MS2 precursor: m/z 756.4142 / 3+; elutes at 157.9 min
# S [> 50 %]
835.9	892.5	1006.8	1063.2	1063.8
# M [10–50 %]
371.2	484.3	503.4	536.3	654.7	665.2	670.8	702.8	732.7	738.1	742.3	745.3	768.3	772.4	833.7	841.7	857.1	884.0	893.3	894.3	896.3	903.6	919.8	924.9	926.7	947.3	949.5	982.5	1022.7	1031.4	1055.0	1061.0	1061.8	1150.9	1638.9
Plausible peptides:
- [Carbamyl]-VIDLNPDLIIVWTTQGADIK - tentative
Assigned peaks: 1063.2 = y19++, 835.9 = y15++, 892.5 = y16++, 1006.8 = y18++, 949.5 = y17++, 732.7 = y7+, 484.3 = b4+, 371.2 = b3+, 1061.0 = b19++, 833.7 = y8+, 947.3 = b17++, 768.3 = b13++, 503.4 = y5+

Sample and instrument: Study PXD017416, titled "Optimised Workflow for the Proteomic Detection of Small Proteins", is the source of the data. Taxon: Bacillus subtilis subsp. subtilis str. 168. Sample details: strain: 168 trp+; material: cells; extract: Lys-C digest; method: LTQ Orbitrap Elite, CID. Fragmentation was carried out by CID. Expect fragment mass errors of up to 0.5 m/z.